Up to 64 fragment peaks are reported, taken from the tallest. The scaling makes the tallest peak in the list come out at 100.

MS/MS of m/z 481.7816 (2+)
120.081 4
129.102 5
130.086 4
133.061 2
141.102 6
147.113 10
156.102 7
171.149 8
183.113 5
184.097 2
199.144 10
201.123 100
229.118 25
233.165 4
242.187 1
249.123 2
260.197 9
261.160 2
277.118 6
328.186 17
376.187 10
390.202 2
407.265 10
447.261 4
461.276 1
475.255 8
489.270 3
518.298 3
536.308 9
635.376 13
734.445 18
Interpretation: DIVVEFIK (prob. 0.99)
Mods: none | Formula: C46H75N9O13 | Calculated monoisotopic mass: 961.5484 Da | Cleavages seen: 6 of 7 | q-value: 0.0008 | Observed mass: 961.549 Da | Stretches of unproven order: D1-I2
Assignments: F immonium at 120.081 | y1-H2O at 129.102 | y1-NH3 at 130.086 | y1 at 147.113 | int(VV-CO) at 171.149 | int(VV) at 199.144 | a2 at 201.123 | b2 at 229.118 | int(FI-CO) at 233.165 | y2-H2O at 242.187 | int(EF-CO) at 249.123 | y2 at 260.197 | int(FI) at 261.160 | int(EF) at 277.118 | b3 at 328.186 | int(VEF) at 376.187 | int(EFI) at 390.202 | y3 at 407.265 | int(VVEF) at 475.255 | int(VEFI) at 489.270 | y4-H2O at 518.298 | y4 at 536.308 | y5 at 635.376 | y6 at 734.445

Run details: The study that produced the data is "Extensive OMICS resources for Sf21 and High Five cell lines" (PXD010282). The study's record names Spodoptera frugiperda and Trichoplusia ni. The sample: strain: Sf21; material: cells; extract: tryptic peptides, high pH reversed-phase prefractionated; method: MaxQuant Andromeda peak list, HCD FTMS. Digestion of the proteins employed trypsin. Where isotope peaks gave a fragment's charge, it was converted to its singly charged m/z.